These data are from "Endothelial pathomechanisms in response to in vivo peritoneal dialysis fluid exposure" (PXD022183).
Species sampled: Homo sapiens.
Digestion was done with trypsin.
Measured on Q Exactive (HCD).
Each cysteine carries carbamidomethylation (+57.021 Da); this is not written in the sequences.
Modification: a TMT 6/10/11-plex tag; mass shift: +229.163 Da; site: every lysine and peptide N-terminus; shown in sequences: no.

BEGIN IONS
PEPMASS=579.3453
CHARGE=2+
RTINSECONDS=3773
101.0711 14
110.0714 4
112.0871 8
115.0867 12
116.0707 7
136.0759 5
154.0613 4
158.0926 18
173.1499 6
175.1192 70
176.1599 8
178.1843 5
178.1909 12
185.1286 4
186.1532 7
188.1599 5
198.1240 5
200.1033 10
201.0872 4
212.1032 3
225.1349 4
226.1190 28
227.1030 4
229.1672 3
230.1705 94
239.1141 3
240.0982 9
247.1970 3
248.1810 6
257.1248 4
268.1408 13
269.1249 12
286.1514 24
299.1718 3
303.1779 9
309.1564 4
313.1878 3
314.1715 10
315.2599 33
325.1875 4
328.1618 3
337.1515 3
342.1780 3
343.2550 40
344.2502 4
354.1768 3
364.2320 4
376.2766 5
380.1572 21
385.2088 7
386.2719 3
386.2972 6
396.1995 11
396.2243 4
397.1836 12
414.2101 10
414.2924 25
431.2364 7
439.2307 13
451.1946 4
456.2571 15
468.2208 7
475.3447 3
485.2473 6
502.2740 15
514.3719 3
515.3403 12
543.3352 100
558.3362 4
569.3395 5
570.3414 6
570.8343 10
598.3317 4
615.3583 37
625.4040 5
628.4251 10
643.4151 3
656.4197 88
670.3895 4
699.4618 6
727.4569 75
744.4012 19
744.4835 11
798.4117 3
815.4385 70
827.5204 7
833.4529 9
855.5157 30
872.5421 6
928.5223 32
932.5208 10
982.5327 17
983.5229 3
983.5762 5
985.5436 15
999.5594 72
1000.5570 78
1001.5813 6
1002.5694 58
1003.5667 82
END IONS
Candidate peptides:
  LAELAQQR (confidence 0.99)
Calculated monoisotopic mass: 1156.6767 Da | Share of listed intensity explained: 56% | Taxon: Homo sapiens | Stretches of unproven order: none
Annotated peaks: 543.3352 (b3) | 230.1705 (whole tag) | 656.4197 (b4) | 727.4569 (b5) | 815.4385 (y7) | 175.1192 (y1) | 343.2550 (b1) | 615.3583 (y5) | 315.2599 (a1) | 855.5157 (b6) | 414.2924 (b2) | 286.1514 (y2-NH3) | 744.4012 (y6) | 158.0926 (y1-NH3) | 502.2740 (y4) | 101.0711 (Imm-Q) | 515.3403 (a3) | 628.4251 (a4) | 414.2101 (y3-NH3) | 570.8343 (prec-NH3²⁺) | 314.1715 (internal AEL) | 200.1033 (internal AQ) | 303.1779 (y2) | 112.0871 (Imm-R-NH3) | 827.5204 (a6) | 431.2364 (y3) | 385.2088 (internal AELA) | 570.3414 (prec-H2O²⁺) | 699.4618 (a5) | 485.2473 (y4-NH3) | 386.2972 (a2) | 983.5762 (b7) | 257.1248 (internal QQ) | 201.0872 (internal AE) | 598.3317 (y5-NH3) | 185.1286 (internal LA) | 313.1878 (internal LAQ) | 798.4117 (y7-NH3) | 328.1618 (internal AQQ)